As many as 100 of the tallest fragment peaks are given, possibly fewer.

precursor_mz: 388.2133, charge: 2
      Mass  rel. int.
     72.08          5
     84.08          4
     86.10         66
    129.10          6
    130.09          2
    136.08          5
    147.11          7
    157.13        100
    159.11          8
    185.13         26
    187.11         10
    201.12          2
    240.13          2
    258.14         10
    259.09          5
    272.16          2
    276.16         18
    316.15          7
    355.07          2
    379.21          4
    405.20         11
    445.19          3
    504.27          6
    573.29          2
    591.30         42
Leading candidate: ALSVEEK
Probability: 99%
Lower-ranked matches: none found
Elemental formula: C33H58N8O13; Precursor mass error: -0.4 ppm; Bond coverage: 5 of 6; Protein: Small ribosomal subunit protein uS15 (rpsO, Q9HV58); Location: 2-8; Residues whose order the peaks leave open: A1-L2
Peak annotations: 72.08: imm(V) | 84.08: imm(K-NH3) | 86.10: imm(L/I) | 129.10: y1-H2O | 130.09: y1-NH3 | 147.11: y1 | 157.13: a2 | 159.11: SV-CO internal | 185.13: b2 | 187.11: SV internal | 201.12: LS internal | 258.14: y2-H2O | 259.09: EE internal | 272.16: b3 | 276.16: y2 | 316.15: SVE internal | 379.21: precursor-H2O++ | 405.20: y3 | 445.19: SVEE internal | 504.27: y4 | 573.29: y5-H2O | 591.30: y5

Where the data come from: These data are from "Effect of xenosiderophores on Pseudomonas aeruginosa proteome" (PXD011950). The sample material stems from Pseudomonas aeruginosa PAO1. Sample details: strain: PAO1; material: cell lysate; medium: iron-starvation medium. Cleavage enzyme: trypsin. Instrument: Q Exactive.